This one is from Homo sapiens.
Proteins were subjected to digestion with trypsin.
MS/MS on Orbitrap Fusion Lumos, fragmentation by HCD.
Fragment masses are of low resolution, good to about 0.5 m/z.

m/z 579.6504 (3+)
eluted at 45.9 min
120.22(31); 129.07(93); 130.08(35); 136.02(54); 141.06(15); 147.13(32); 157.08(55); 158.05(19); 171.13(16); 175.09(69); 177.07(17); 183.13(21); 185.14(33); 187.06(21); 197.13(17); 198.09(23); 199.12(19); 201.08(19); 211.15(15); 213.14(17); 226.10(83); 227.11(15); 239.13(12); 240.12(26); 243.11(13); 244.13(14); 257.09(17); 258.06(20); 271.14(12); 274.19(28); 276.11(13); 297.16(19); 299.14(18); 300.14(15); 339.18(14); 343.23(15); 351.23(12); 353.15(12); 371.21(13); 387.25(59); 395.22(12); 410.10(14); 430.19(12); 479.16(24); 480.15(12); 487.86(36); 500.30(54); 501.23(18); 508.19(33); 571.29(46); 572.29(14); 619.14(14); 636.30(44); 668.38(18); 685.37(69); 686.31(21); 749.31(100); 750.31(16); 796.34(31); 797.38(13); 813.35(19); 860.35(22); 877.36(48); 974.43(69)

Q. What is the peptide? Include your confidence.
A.
1. EKLGEYGFQNALIVR | near certain

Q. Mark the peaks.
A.
175.09  y1 +R
274.19  y2 +V
387.25  y3 +I
500.30  y4 +L
571.29  y5 +A
685.37  y6 +N
813.35  y7 +Q
258.06  b2 +EK
371.21  b3 +L
619.14  b11++
157.08  y1-H2O
257.09  y2-NH3
668.38  y6-NH3
240.12  b2-H2O
353.15  b3-H2O
343.23  a3 or y6++
120.22  immonium F
136.02  immonium Y
501.23  y4 isotope
572.29  y5 isotope
686.31  y6 isotope

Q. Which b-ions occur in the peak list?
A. b2, b3 and b11.

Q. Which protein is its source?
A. Albumin (ALB, P02769, Bos taurus), residues 419 to 433.

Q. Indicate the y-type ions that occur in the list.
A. y1, y2, y3, y4, y5, y6 and y7.